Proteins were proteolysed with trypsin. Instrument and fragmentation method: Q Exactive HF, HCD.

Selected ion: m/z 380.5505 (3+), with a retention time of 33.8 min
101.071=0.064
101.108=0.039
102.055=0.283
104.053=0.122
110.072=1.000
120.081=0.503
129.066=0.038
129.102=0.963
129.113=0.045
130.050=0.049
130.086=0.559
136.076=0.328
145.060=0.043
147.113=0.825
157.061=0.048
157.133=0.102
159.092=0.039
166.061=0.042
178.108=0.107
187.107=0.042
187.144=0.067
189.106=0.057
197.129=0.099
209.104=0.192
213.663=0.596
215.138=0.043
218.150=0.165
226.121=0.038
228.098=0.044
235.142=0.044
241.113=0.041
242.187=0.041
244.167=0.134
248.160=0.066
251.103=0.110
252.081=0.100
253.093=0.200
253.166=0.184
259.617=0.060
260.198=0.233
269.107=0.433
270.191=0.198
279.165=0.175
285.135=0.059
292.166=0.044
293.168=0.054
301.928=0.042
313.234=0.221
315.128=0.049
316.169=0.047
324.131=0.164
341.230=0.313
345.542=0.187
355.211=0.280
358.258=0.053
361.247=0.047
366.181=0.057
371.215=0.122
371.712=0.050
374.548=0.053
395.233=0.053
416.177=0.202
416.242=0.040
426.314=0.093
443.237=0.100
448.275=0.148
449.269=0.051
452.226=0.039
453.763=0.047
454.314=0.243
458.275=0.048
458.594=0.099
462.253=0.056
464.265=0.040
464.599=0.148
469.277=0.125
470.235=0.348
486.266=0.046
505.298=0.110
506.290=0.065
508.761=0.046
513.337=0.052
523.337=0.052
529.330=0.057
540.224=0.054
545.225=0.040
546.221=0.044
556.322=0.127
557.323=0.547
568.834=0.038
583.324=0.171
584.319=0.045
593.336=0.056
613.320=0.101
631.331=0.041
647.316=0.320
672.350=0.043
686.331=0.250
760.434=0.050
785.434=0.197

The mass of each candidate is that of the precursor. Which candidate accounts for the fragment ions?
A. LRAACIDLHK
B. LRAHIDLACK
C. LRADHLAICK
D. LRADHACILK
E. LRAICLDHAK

E. Count of matched b and y ions: 3 for A, 3 for B, 3 for C, 5 for D and 14 for E.

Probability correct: 99%
Peak assignments: 110.072 Imm-H, 129.102 y1-H2O+, 147.113 y1+, 130.086 y1-NH3+, 557.323 b5+, 470.235 y4+, 341.230 b3+, 355.211 y3+, 686.331 y6+, 454.314 b4+, 313.234 a3+, 270.191 b2+, 785.434 b7+, 253.166 b2-NH3+, 279.165 b5++, 583.324 y5+, 218.150 y2+, 324.131 internal DHA, 178.108 y3++, 529.330 a5+, 374.548 precursor-H2O+++, 129.113 Imm-R, 292.166 y5++, 101.108 Imm-K, 452.226 y4-H2O+
Probably co-isolated: MHFESGSTLK (3+, m/z 379.52): 260.198 y2+, 269.107 b2+, 361.247 y3+, 416.177 b3+, 448.275 y4+, 505.298 y5+